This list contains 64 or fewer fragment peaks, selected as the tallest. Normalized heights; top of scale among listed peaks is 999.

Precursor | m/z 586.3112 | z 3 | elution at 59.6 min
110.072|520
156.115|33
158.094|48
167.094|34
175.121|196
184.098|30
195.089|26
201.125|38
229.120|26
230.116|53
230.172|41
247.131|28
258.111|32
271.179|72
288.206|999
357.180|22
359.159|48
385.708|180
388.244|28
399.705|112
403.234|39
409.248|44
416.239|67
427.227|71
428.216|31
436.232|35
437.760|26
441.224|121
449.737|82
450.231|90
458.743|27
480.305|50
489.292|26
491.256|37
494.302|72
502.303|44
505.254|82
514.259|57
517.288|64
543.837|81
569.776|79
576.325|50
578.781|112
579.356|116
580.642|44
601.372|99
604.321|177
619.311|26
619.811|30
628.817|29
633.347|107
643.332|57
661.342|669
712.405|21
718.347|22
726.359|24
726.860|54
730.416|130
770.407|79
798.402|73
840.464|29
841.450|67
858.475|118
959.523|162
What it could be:
- (+229.16)-GETSGHTQEVVDLR, confident
Mods: a TMT 6/10/11-plex tag on the N-terminus; Error: +9.3 ppm; Backbone bonds with an ion: 12 of 13; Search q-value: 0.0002; From protein: Histidine biosynthesis bifunctional protein HisIE (hisI, B8FP25); Order taken from the database: G1-E2
Explained peaks:
ion	m/z
y1	175.121
y2	288.206
y3	403.234
y4	502.303
y5	601.372
y6	730.416
y7	858.475
y8	959.523
b2	416.239
b3	517.288
b4	604.321
b5	661.342
b6	798.402
b6++	399.705
b7++	450.231
b8++	514.259
b9++	578.781
y1-NH3	158.094
y2-NH3	271.179
y6-H2O	712.405
y7-H2O	840.464
y7-NH3	841.450
y13-H2O++	726.860
b5-H2O	643.332
b7-H2O++	441.224
b8-H2O++	505.254
b9-H2O++	569.776
b10-H2O++	619.311
b12-H2O++	726.359
a2	388.244
a3	489.292
a4	576.325
a5	633.347
a6	770.407
internal GH-CO	167.094
internal GH	195.089
internal EV-CO	201.125
internal EV	229.120
internal TQ	230.116
internal QE	258.111
internal QEV	357.180
internal TQE	359.159
imm(H)	110.072
intact tag	230.172
b10-H2O++ iso1	619.811

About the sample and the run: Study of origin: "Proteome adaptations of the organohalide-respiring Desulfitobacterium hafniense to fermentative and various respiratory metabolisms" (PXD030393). The sample under study is from Desulfitobacterium hafniense DCB-2. The sample: strain: DCB-2; material: cells; extract: OFF-Gel peptide fraction; fraction: 02. Protease: trypsin. MS/MS on Orbitrap Fusion Lumos, fragmentation by HCD.